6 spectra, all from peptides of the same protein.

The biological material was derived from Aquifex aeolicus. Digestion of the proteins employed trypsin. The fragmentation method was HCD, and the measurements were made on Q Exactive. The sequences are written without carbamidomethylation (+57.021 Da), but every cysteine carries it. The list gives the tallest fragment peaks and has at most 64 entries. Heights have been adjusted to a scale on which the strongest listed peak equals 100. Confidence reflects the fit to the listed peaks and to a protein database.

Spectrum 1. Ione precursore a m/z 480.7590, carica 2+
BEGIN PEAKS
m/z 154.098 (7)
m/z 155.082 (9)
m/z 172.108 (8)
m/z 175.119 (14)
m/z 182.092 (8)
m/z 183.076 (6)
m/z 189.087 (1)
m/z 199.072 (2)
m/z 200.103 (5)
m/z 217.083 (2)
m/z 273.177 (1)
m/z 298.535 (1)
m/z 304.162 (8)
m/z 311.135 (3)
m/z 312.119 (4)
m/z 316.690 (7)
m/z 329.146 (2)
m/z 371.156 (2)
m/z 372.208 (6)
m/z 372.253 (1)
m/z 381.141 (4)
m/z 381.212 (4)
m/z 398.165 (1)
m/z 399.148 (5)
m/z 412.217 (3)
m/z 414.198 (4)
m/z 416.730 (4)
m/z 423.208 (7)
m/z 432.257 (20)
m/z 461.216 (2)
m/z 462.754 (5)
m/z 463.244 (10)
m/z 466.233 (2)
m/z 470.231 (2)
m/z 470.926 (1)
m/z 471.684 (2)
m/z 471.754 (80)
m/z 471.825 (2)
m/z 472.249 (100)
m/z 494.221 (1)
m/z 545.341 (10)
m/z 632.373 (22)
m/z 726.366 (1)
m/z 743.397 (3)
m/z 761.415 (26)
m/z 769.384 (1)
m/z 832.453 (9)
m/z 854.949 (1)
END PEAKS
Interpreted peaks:
a2 172.108
y1 175.119
b2-H2O 182.092
b2-NH3 183.076
internal ES-CO 189.087
internal ES-H2O 199.072
b2 200.103
internal ES 217.083
y4^2+ 273.177
y2 304.162
b3-H2O 311.135
b3-NH3 312.119
y5^2+ 316.690
b3 329.146
y6-H2O^2+ 372.208
y6^2+ 381.212
b4-H2O 398.165
b4-NH3 399.148
y7^2+ 416.730
y3 432.257
precursor-H2O^2+ 471.754
precursor-NH3^2+ 472.249
y4 545.341
y5 632.373
y6 761.415
y7 832.453
Potential peptides:
#1 QAESLKER: 0.99

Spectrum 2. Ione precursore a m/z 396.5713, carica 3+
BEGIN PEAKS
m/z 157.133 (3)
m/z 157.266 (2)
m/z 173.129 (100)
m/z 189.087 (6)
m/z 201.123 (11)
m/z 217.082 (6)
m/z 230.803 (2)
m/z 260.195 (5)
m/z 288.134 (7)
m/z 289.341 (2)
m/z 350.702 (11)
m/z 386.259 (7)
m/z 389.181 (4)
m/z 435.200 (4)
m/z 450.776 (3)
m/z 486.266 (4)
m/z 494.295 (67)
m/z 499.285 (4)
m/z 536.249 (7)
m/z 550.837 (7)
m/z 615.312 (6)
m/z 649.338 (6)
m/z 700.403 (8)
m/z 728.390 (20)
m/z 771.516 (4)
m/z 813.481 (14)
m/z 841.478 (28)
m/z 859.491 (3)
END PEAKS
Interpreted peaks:
a2 173.129
internal SE-CO 189.087
b2 201.123
internal SE 217.082
y2 260.195
y6^2+ 386.259
y7^2+ 450.776
internal SELR 486.266
y8^2+ 494.295
y9^2+ 550.837
y6 771.516
Potential peptides:
#1 SLSELRELLK: 0.99

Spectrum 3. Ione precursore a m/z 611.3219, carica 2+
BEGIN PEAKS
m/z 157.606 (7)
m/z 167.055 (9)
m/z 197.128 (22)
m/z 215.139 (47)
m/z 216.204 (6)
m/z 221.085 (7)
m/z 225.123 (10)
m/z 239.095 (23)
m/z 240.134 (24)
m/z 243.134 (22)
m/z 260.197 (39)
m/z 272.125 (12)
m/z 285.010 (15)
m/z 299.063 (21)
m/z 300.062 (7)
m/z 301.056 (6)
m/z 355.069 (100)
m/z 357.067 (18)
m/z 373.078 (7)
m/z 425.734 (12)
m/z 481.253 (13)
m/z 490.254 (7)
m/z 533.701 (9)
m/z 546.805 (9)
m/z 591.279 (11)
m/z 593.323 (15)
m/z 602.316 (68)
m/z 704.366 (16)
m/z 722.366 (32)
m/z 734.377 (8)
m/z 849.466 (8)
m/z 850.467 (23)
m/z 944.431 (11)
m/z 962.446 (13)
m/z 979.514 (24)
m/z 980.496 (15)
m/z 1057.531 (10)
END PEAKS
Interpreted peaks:
a2 215.139
b2-H2O 225.123
b2 243.134
y2 260.197
y7^2+ 425.734
y8-H2O^2+ 481.253
y8^2+ 490.254
y9^2+ 546.805
y5 593.323
precursor-H2O^2+ 602.316
y6-H2O 704.366
y6 722.366
y7 850.467
b8-H2O 944.431
b8 962.446
y8 979.514
b9-H2O 1057.531
Potential peptides:
#1 ELEKEGFEIK: 0.99

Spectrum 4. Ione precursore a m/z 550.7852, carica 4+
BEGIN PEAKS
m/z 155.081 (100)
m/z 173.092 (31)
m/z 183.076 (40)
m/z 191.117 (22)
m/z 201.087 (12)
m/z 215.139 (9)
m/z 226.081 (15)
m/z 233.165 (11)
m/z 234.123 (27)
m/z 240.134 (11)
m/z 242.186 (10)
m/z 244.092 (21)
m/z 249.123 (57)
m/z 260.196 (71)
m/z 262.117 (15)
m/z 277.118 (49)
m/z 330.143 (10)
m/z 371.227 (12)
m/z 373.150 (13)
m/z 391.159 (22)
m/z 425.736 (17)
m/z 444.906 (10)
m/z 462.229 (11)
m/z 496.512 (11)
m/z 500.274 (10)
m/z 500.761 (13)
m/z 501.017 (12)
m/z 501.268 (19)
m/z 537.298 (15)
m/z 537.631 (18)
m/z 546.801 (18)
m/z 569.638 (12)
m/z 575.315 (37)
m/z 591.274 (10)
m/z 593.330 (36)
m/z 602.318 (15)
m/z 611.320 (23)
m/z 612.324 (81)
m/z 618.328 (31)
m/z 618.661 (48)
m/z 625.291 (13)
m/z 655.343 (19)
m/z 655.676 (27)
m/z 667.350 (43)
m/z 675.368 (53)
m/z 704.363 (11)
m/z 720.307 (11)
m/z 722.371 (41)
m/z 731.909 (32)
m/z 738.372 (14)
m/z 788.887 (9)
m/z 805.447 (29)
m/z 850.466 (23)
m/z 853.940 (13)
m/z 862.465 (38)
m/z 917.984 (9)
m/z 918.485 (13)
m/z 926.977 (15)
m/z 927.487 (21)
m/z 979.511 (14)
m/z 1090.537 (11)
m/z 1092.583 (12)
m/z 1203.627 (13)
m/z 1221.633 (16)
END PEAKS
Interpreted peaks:
a2 173.092
b2-H2O 183.076
b2 201.087
internal EN-H2O 226.081
internal NF-CO 234.123
y2-H2O 242.186
internal EN 244.092
internal FE-CO 249.123
y2 260.196
internal NF 262.117
internal FE 277.118
b3-H2O 330.143
y3-H2O 371.227
internal FEN-H2O 373.150
internal FEN 391.159
y7^2+ 425.736
internal KELE 500.274
y16^4+ 500.761
y16^4+ isotope 501.017
y16^4+ 2nd isotope 501.268
y13^3+ 537.298
y13^3+ isotope 537.631
y9^2+ 546.801
y14^3+ 575.315
y5 593.330
y10-H2O^2+ 602.318
y15^3+ 618.328
y15^3+ isotope 618.661
y16^3+ 667.350
y11^2+ 675.368
y6-H2O 704.363
y6 722.371
y12^2+ 731.909
y13^2+ 805.447
y7 850.466
y14^2+ 862.465
y15-H2O^2+ 917.984
y15-H2O^2+ isotope 918.485
y15^2+ 926.977
y15^2+ isotope 927.487
y8 979.511
y9 1092.583
Potential peptides:
#1 EAFENFIKELEKEGFEIK: 0.99

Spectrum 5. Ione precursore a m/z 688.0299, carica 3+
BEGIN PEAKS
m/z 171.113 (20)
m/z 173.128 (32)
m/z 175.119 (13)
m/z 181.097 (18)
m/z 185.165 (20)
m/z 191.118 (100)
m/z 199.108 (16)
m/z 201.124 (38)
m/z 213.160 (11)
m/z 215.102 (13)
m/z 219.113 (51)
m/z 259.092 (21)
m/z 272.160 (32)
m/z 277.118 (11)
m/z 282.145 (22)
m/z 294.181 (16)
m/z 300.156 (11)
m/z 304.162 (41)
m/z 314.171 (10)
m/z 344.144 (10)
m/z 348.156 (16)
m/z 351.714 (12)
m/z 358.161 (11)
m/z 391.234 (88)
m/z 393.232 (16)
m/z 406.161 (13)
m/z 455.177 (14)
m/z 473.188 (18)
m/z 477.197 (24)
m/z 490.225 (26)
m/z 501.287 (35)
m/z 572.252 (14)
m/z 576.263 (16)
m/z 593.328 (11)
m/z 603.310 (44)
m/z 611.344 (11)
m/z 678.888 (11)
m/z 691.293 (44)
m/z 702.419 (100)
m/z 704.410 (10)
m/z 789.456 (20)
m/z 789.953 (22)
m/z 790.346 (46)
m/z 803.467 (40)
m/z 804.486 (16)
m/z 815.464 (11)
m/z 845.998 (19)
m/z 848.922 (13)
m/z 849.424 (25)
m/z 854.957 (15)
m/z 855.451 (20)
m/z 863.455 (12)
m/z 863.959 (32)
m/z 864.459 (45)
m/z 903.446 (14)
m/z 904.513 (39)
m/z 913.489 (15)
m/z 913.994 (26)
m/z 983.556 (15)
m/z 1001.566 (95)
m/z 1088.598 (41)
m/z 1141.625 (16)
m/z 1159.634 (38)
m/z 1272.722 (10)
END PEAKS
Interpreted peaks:
internal PT-CO 171.113
internal PT-H2O 181.097
internal VI-CO 185.165
a2 191.118
internal PT 199.108
internal VI 213.160
internal VD 215.102
b2 219.113
internal EE 259.092
internal IAS 272.160
internal FE 277.118
internal PTT-H2O 282.145
y2 294.181
internal PTT 300.156
internal VDV 314.171
internal EVD 344.144
b3 348.156
y6^2+ 351.714
internal EEV 358.161
y3 391.234
y7-H2O^2+ 393.232
internal FEE 406.161
internal EEVD 473.188
b4 477.197
y9^2+ 501.287
b5 576.263
internal PTTPTL 611.344
b6 691.293
y6 702.419
y7 803.467
b8 903.446
y8 904.513
y17-H2O^2+ 913.489
y17-H2O^2+ isotope 913.994
y9-H2O 983.556
y9 1001.566
y10 1088.598
y11-H2O 1141.625
y11 1159.634
y12 1272.722
Potential peptides:
#1 AFEEVDVIASPTTPTLPFK: 0.99

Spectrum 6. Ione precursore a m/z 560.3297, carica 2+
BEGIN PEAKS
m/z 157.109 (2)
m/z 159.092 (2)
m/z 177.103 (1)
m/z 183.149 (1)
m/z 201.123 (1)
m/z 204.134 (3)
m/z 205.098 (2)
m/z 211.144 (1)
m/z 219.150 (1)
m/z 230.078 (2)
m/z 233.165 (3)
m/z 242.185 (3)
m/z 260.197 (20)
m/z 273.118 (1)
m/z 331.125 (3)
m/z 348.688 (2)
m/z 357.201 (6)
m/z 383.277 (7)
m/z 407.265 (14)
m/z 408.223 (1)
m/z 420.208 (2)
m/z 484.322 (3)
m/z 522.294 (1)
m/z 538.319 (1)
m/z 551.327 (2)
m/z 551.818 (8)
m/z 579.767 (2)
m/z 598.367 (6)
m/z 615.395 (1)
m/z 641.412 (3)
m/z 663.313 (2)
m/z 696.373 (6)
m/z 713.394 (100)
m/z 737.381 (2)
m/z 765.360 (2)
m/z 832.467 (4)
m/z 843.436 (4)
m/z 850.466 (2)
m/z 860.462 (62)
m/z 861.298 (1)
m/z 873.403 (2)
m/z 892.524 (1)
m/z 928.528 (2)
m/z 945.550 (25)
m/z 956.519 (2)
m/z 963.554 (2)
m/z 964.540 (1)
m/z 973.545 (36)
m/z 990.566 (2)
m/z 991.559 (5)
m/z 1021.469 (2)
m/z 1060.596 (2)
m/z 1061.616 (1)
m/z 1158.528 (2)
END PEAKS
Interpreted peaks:
internal ND 230.078
y2-H2O 242.185
y2 260.197
internal TND 331.125
b6-NH3^2+ 348.688
b6^2+ 357.201
b3 383.277
y3 407.265
b4 484.322
y4 522.294
precursor-H2O^2+ 551.327
precursor-NH3^2+ 551.818
b5 598.367
b6-NH3 696.373
b6 713.394
y6 737.381
a7 832.467
b7-NH3 843.436
y7 850.466
b7 860.462
a8 945.550
b8-NH3 956.519
y8 963.554
b8 973.545
Potential peptides:
#1 RLITNDFLK: 0.99

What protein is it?
Glutamyl-tRNA(Gln) amidotransferase subunit A (gatA, O66610).

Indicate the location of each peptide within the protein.
SLSELRELLK (6-15), QAESLKER (53-60), EAFENFIKELEKEGFEIK (271-288), ELEKEGFEIK (279-288), RLITNDFLK (376-384), AFEEVDVIASPTTPTLPFK (385-403).

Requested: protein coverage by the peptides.
The peptides cover 64 of the 478 residues, i.e. 13%.